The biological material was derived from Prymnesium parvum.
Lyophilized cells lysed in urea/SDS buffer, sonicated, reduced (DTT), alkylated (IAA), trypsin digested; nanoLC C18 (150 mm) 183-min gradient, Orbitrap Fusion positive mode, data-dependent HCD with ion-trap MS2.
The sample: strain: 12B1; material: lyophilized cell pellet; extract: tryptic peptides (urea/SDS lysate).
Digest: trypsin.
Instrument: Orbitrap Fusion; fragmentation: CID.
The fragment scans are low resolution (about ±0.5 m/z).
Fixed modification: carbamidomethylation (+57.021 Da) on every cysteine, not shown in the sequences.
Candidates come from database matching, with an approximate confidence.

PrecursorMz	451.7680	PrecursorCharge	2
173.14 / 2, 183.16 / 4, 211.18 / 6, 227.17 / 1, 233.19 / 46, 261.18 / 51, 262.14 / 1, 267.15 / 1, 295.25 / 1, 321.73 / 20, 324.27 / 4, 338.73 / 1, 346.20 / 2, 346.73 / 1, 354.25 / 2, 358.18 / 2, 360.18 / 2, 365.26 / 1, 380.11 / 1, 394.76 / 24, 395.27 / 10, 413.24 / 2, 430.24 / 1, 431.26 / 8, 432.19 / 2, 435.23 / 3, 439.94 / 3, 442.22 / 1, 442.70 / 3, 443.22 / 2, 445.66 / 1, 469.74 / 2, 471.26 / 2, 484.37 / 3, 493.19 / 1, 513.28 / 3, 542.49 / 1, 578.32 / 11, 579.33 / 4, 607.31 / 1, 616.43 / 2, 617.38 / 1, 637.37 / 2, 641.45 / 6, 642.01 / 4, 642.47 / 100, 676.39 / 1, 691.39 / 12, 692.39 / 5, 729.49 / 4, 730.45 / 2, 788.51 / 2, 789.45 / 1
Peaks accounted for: y7++ at 395.27, b3 +LLP at 324.27, b4 +F at 471.26, b6 +VA at 641.45
Rank 1: LLPFVADK
How sure: 0.90
Theoretical neutral mass: 901.5273 Da
Explained intensity: 6%
Cleavages seen: 4 of 7
From protein: Fanconi Anaemia group E protein C-terminal domain-containing protein (AB1Y20_006345, A0AB34J4U7)
Protein positions: 184-191
Measured neutral mass: 901.521 Da
Residues the ladder does not order: L2-P3, V5-A6, D7-K8